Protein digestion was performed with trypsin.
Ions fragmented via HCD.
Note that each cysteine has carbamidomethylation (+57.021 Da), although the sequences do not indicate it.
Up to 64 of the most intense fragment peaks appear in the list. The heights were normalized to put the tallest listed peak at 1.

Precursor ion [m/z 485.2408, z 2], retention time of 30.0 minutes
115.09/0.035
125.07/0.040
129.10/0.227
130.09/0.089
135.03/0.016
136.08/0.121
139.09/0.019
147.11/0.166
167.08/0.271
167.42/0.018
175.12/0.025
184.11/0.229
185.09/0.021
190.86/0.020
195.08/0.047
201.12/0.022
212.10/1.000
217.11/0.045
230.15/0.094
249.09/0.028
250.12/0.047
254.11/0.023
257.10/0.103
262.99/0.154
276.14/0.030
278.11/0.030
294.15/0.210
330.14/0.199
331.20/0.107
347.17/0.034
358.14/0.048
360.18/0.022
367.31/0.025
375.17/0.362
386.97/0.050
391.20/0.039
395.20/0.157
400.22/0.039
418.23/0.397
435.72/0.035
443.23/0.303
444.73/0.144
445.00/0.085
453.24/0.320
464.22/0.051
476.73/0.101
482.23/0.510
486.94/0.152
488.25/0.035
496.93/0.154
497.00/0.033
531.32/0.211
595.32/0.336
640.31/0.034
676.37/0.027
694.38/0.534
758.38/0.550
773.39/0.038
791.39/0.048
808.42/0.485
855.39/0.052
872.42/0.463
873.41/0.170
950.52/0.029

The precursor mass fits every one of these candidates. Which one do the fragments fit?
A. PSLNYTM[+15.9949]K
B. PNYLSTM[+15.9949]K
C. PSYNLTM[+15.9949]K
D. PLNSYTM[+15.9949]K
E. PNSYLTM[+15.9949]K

B. How many b and y ions match? 5 for A, 10 for B, 5 for C, 4 for D and 6 for E.

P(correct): 99%
Peak identities:
212.10  b2
758.38  y6
694.38  y6-CH4SO
482.23  y4
808.42  y7-CH4SO
872.42  y7
418.23  y4-CH4SO
375.17  b3
595.32  y5
453.24  parent-CH4SO++
184.11  a2
129.10  y1-H2O
531.32  y5-CH4SO
294.15  y2
147.11  y1
395.20  y3
136.08  immonium Y
331.20  y3-CH4SO
476.73  parent-NH3++
230.15  y2-CH4SO
130.09  y1-NH3
855.39  y7-NH3
464.22  y4-H2O
358.14  b3-NH3
250.12  NY-CO internal
195.08  b2-NH3
391.20  NYL internal
488.25  b4
347.17  a3
278.11  NY internal
276.14  y2-H2O
249.09  TM[+15.9949] internal
201.12  LS internal